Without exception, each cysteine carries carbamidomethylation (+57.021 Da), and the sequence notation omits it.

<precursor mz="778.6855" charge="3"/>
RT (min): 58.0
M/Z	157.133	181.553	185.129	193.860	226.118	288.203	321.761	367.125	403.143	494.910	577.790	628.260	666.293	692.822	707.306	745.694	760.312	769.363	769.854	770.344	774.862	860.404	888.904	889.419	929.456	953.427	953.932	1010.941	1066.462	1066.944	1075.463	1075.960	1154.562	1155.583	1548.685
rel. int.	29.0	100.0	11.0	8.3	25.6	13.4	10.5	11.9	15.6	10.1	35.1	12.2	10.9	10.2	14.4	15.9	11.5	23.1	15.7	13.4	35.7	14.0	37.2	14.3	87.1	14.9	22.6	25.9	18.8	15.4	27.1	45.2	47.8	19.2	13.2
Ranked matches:
1. AIEDEGGNPDEIEVTSECNKK: 90%
Monoisotopic mass: 2333.0329 Da
Precursor error: +0.8 ppm
Share of listed intensity explained: 34%
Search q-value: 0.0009
Measured neutral mass: 2333.035 Da
Explained peaks:
  1075.960 y(19)++ isotope
  888.904 y(16)++
  774.862 y(13)++
  157.133 a(2)+
  1075.463 y(19)++
  1010.941 y(18)++
  953.932 y(17)++ isotope
  1066.462 y(19)-H2O++
  1066.944 y(19)-NH3++
  953.427 y(17)++
  185.129 b(2)+
Probable second peptide in the scan: EASDPQPEDVDGGLK [z=2] - b(4)+ 403.143, b(6)+ 628.260, y(9)+ 929.456, y(11)+ 1154.562

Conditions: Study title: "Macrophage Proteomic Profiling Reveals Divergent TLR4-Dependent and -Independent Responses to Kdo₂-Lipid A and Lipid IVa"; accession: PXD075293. Sample source (organism): Mus musculus. The sample: strain: immortalized bone-marrow-derived macrophages (iBMDM); material: cells; genotype: wild type; treatment: Pam3CSK4 priming then transfected Kdo2-lipid A (double stimulation); time: 6 h priming then 24 h transfection. Protein cleavage by trypsin. Fragmentation was carried out by HCD, with LTQ Orbitrap Elite as the instrument.